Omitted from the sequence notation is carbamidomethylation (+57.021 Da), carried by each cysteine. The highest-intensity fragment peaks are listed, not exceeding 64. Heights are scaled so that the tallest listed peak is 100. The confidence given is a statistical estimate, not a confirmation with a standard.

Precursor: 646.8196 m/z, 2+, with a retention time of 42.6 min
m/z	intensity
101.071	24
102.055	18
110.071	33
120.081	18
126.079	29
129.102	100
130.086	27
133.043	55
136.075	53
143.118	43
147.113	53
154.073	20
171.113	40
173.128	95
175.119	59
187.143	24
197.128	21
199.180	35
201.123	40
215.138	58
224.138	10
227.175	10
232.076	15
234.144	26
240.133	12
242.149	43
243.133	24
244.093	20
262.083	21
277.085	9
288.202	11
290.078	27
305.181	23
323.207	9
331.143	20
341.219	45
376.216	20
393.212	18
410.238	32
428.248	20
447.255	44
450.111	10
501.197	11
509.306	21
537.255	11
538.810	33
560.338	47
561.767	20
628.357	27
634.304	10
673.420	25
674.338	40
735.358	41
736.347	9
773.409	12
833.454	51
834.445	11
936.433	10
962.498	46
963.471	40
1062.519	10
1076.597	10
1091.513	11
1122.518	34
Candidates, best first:
#1 VACECIIAAASK, 99%
Formula: C53H93N15O18S2
Calculated mass: 1291.6264 Da
Share of listed intensity explained: 38%
Cleavages seen: 10 of 11
Protein's organism: Nasonia vitripennis
Residues whose order the peaks leave open: V1-A2
Assigned peaks: y1 147.113, y2 234.144, y3 305.181, y4 376.216, y5 447.255, y6 560.338, y7 673.420, y8 833.454, y9 962.498, y10 1122.518, y10^2+ 561.767, b2 171.113, b3 331.143, y1-H2O 129.102, y1-NH3 130.086, a2 143.118, int CEC 450.111, imm. E 102.055, imm. C(cam) 133.043

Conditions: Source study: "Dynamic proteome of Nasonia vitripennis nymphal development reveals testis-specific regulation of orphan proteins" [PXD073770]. The sample was sourced from Nasonia vitripennis. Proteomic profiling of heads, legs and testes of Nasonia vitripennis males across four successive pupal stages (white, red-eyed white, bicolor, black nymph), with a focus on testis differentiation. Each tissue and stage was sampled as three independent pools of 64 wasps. The protein sample was treated with trypsin for digestion. Instrument: Q Exactive HF.